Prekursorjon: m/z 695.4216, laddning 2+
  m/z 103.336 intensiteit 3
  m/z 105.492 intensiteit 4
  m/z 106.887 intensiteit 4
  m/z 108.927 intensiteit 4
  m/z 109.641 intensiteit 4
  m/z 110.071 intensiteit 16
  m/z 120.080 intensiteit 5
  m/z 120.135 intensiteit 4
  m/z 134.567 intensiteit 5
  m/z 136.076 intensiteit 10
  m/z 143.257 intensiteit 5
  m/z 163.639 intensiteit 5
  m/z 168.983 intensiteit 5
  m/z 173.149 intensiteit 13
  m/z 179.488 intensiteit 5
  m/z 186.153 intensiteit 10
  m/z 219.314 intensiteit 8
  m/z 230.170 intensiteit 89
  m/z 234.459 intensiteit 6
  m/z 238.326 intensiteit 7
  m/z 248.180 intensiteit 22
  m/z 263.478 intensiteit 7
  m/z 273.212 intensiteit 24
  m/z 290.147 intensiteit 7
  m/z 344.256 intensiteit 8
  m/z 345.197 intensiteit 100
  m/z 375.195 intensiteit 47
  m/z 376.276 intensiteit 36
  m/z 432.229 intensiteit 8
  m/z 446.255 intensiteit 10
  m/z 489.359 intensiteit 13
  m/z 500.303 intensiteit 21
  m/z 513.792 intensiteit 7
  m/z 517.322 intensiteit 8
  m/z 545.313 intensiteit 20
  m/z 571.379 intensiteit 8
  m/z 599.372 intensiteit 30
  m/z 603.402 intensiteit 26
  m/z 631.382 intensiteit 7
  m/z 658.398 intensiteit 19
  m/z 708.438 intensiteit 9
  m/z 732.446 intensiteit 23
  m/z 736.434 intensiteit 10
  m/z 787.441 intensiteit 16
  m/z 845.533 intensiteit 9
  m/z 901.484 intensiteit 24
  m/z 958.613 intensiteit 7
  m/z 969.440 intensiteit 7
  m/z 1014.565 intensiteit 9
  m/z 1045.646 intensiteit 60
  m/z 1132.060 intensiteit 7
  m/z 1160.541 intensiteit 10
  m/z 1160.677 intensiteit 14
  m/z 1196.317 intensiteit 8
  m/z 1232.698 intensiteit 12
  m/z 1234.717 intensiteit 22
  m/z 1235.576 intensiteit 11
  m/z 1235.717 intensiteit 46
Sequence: [+229.1629]-N[+0.9840]SLIENLK[+229.1629]
Reliability: confident
Formula: C56[13C]8H110N12[15N]2O19; Monoisotopic mass: 1388.8281 Da; Precursor error: +0.4 ppm; Explained intensity: 49%; Backbone bonds with an ion: 7 of 7; Source protein: General vesicular transport factor p115 (USO1, A0A8C0RKH7); Precursor neutral mass: 1388.829 Da
Annotation: cleaved tag (230.170) | b1 (345.197) | y1 (376.276) | b2 (432.229) | y2 (489.359) | a3 (517.322) | b3 (545.313) | y3 (603.402) | b4 (658.398) | y4 (732.446) | b5 (787.441) | y5 (845.533) | b6 (901.484) | y6 (958.613) | b7 (1014.565) | y7 (1045.646)

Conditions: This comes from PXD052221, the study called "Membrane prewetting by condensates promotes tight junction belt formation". Species of origin: Canis lupus familiaris. Sample details: strain: MDCK-II. Cleavage enzyme: trypsin. Which instrument? Orbitrap Fusion Lumos.